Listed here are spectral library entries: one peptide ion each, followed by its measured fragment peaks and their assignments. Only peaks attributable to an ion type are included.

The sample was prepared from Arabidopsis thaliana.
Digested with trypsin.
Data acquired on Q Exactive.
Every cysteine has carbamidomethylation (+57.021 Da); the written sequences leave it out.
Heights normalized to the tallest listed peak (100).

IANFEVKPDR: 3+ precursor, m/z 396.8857
• 120.082 — 76 immonium F,
• 157.134 — 52 a2,
• 175.120 — 74 y1,
• 185.130 — 20 b2,
• 186.089 — 51 int(AN),
• 234.125 — 29 int(NF-CO),
• 249.124 — 8 int(FE-CO),
• 262.121 — 11 int(NF),
• 277.119 — 21 int(FE),
• 333.157 — 20 int(ANF),
• 363.203 — 11 y6-H2O++,
• 387.201 — 100 y3,
• 391.164 — 8 int(NFE),
• 445.743 — 28 y7++,
• 462.198 — 8 int(ANFE),
• 502.765 — 25 y8++,
• 515.299 — 55 y4,
• 538.283 — 37 y9++,
• 614.366 — 80 y5,
• 725.401 — 8 y6-H2O,
• 743.408 — 65 y6,
• 890.484 — 33 y7
Confidence: 0.99

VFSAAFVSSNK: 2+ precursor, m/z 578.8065
• 120.082 — 100 immonium F,
• 129.103 — 47 y1-H2O,
• 130.087 — 20 y1-NH3,
• 147.114 — 25 y1,
• 219.150 — 45 a2,
• 230.114 — 7 int(SAA),
• 247.145 — 14 b2,
• 316.168 — 7 b3-H2O,
• 348.190 — 8 y3,
• 435.221 — 23 y4,
• 534.291 — 13 y5,
• 681.362 — 14 y6,
• 752.395 — 14 y7,
• 823.432 — 11 y8,
• 910.470 — 36 y9
Confidence: 0.99

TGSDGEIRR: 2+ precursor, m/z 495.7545
• 131.082 — 11 a2,
• 159.077 — 21 b2,
• 175.120 — 34 y1,
• 315.689 — 100 y5++,
• 416.719 — 7 y7++,
• 427.280 — 11 y3-NH3,
• 444.307 — 5 y3,
• 445.231 — 11 y8++,
• 486.749 — 12 precursor-H2O++,
• 613.345 — 15 y5-NH3,
• 728.373 — 10 y6-NH3,
• 815.405 — 11 y7-NH3,
• 816.396 — 11 b8,
• 872.432 — 12 y8-NH3
Confidence: 0.99

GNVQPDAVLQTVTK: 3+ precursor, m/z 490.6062
• 129.103 — 71 y1-H2O,
• 130.087 — 46 y1-NH3,
• 147.114 — 58 y1,
• 172.073 — 74 b2,
• 248.162 — 41 y2,
• 271.141 — 40 b3,
• 284.126 — 34 int(PDA),
• 448.278 — 45 y4,
• 559.312 — 29 y5-NH3,
• 576.341 — 43 y5,
• 665.292 — 22 b7-NH3,
• 682.317 — 28 b7,
• 689.425 — 100 y6
Confidence: 0.99